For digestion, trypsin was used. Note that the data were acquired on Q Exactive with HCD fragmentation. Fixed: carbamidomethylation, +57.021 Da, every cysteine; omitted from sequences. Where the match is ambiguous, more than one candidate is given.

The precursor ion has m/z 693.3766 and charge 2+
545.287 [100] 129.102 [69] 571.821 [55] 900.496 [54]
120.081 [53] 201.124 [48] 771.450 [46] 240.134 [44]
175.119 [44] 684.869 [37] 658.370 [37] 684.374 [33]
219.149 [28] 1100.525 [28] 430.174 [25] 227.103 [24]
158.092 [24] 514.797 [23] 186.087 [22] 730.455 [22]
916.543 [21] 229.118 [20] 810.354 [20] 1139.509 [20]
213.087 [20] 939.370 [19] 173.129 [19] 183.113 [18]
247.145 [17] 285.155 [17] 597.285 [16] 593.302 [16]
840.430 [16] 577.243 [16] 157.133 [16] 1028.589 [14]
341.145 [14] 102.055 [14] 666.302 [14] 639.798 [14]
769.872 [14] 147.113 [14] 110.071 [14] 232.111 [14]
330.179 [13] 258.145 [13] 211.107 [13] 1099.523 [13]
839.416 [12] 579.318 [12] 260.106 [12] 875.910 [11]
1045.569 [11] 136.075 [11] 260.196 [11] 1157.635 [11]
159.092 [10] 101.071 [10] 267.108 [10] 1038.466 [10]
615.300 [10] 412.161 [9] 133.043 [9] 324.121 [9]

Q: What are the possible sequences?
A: EVEKELLPCLR, probability 99%

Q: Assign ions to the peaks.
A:
  102.06 a1
  133.04 imm(C(cam))
  158.09 y1-NH3
  175.12 y1
  201.12 a2
  211.11 b2-H2O
  229.12 b2
  514.80 y8^2
  545.29 y4
  579.32 y9^2
  597.29 b5-H2O
  615.30 b5
  658.37 y5
  684.37 precursor-H2O^2
  684.87 precursor-NH3^2
  771.45 y6
  900.50 y7
  1028.59 y8
  1157.64 y9

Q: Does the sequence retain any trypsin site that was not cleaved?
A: 1 in total, after K4.